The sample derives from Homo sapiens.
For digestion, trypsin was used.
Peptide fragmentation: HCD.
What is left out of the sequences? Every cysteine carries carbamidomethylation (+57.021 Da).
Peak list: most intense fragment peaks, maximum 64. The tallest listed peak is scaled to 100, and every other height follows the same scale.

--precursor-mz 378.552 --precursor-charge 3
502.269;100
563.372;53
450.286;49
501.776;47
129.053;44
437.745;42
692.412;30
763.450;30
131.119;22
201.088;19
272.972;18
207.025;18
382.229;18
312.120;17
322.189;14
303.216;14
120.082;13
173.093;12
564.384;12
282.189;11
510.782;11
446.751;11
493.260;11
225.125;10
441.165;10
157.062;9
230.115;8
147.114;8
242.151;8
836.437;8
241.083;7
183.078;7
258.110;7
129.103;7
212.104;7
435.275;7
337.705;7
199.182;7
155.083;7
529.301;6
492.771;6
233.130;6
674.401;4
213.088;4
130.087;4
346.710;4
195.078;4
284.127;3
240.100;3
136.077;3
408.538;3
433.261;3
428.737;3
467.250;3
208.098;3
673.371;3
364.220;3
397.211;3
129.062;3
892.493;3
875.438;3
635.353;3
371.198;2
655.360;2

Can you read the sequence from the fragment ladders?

The neutral mass is 1132.634 Da for the 3+ precursor at m/z 378.552.

The y-ion series, read from the C-terminus, with a start of 19.018 (water plus a proton):
y1 147.114: +128.096 = K
y2 303.216: +156.102 = R
y3 450.286: +147.070 = F
y4 563.372: +113.086 = L/I
y5 692.412: +129.040 = E
y6 763.450: +71.038 = A
y7 892.493: +129.043 = E
Between the last y ion and the whole peptide (MH+): 241.15 = a mass that would fit L/I + Q

b series (read from the N-terminus; start 1.007, a proton):
b2 242.151: +241.144 = a mass that would fit L/I + Q
b3 371.198: +129.047 = E

Putting the steps together: [gap 241.144]EAELFRK. This is not a full sequence. L = Leu or Ile.

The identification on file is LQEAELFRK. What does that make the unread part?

- LQ: calculated 241.143, observed 241.144
The peptide's calculated mass is 1132.624 Da.

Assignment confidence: secure
Ion assignments:
m/z 502.269: y_8-17^2
m/z 563.372: y_4
m/z 450.286: y_3
m/z 501.776: y_8-18^2
m/z 437.745: y_7-18^2
m/z 692.412: y_5
m/z 763.450: y_6
m/z 201.088: internal EA
m/z 382.229: y_6^2
m/z 303.216: y_2
m/z 120.082: Imm-F
m/z 173.093: internal EA-28
m/z 282.189: y_4^2
m/z 510.782: y_8^2
m/z 446.751: y_7^2
m/z 225.125: b_2-17
m/z 230.115: internal QE-28
m/z 147.114: y_1
m/z 242.151: b_2
m/z 183.078: internal EA-18
m/z 258.110: internal QE
m/z 129.103: y_1-18
m/z 337.705: y_5-18^2
m/z 674.401: y_5-18
m/z 130.087: y_1-17
m/z 346.710: y_5^2
m/z 240.100: internal QE-18
m/z 433.261: y_3-17
m/z 892.493: y_7
m/z 371.198: b_3